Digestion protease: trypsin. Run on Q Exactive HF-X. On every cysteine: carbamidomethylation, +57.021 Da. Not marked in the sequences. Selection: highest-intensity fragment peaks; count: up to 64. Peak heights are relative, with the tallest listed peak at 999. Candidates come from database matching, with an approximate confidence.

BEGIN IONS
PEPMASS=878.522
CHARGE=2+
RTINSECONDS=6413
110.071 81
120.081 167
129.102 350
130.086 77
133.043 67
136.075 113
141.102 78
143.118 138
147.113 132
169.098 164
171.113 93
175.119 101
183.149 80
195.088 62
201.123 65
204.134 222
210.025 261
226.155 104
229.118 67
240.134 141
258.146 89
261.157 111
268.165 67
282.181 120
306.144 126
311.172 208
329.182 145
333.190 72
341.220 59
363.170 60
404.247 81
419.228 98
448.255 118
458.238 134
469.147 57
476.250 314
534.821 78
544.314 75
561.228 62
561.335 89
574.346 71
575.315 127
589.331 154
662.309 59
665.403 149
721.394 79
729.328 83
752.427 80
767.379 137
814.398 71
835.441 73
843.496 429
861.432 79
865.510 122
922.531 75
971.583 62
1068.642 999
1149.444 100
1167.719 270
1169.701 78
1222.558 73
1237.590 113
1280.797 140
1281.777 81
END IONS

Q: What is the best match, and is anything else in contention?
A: GISAFIVPKPTAGLSLGK
Confidence in the match: 0.99

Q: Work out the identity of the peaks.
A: [(147.113, "y1"), (204.134, "y2"), (404.247, "y4"), (574.346, "y6"), (843.496, "y9"), (971.583, "y10"), (1068.642, "y11"), (534.821, "y11^2+"), (1167.719, "y12"), (1280.797, "y13"), (171.113, "b2"), (258.146, "b3"), (329.182, "b4"), (476.250, "b5"), (589.331, "b6"), (129.102, "y1-18"), (130.086, "y1-17"), (240.134, "b3-18"), (311.172, "b4-18"), (458.238, "b5-18"), (143.118, "a2"), (448.255, "a5"), (201.123, "IS internal"), (226.155, "PK internal"), (261.157, "FI internal"), (306.144, "SAF internal"), (419.228, "ISAF internal"), (120.081, "imm(F)")]

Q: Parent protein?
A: Short-chain specific acyl-CoA dehydrogenase, mitochondrial (DPMN_033974, A0A9D4M6N7, Dreissena polymorpha), residues 167 to 184.

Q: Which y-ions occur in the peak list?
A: y1, y2, y4, y6, y9, y10, y11, y12 and y13.

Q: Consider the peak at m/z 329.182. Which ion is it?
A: Peak at m/z 329.182, assigned b4: the first 4 residues (GISA), charge 1+.